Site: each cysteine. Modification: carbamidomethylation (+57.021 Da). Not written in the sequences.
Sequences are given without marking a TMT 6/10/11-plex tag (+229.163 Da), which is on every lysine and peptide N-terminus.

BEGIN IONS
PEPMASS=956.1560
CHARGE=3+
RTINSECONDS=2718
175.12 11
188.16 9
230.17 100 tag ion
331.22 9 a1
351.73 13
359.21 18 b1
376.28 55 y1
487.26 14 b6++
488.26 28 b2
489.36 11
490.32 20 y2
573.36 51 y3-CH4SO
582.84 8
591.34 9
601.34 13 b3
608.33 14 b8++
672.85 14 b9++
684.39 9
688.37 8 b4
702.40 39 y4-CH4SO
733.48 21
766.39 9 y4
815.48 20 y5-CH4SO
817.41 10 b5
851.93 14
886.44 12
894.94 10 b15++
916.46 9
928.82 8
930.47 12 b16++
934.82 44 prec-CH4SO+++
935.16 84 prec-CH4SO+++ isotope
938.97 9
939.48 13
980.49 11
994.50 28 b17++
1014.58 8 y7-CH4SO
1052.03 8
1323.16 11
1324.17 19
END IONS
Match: EEISERLEEAGGATSAQIEM(+15.99)NK
P(correct): 0.99
Formula: C113[13C]8H202N30[15N]2O45S
Calculated monoisotopic mass: 2865.4432 Da
Error: +1.0 ppm
Matched intensity: 75%
Specificity: one end was not made by the enzyme
Stretches of unproven order: L7-E8, A10-S15, E19-M20

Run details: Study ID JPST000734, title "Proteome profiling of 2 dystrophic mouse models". The sample is from Mus musculus. Sample conditions: strain: C57BL/6 background; material: tibialis anterior muscle; health: mixed: healthy and Duchenne muscular dystrophy models; time: 16 weeks of age; multiplexed genotypes: wild type, mdx, mdx52 (3 mice each); fraction: IEF fraction 28. Proteins were digested with trypsin. MS/MS on Q Exactive, fragmentation by HCD.